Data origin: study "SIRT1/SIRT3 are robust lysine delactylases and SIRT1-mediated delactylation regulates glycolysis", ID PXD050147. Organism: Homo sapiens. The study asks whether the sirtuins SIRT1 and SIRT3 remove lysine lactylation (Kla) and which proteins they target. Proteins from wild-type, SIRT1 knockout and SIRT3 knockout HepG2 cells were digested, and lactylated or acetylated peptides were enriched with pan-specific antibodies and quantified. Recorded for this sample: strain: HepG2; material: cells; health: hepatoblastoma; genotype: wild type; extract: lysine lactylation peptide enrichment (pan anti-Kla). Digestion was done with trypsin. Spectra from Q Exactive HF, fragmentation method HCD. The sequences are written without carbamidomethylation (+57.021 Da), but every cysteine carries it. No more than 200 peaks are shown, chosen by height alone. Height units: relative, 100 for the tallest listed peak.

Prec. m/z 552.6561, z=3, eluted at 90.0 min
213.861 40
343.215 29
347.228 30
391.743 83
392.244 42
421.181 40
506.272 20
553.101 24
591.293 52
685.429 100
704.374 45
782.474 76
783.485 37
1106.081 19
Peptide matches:
1) GLPDAHLGLPPGLAK[Lactyl]K (0.35)
Neutral mass: 1654.946 Da
Explained peaks: 347.228 y2 | 685.429 y6 | 343.215 y6(2+) | 782.474 y7 | 391.743 y7(2+) | 591.293 b6 | 704.374 b7 | 421.181 int. PDAH | 392.244 y7(2+) M+1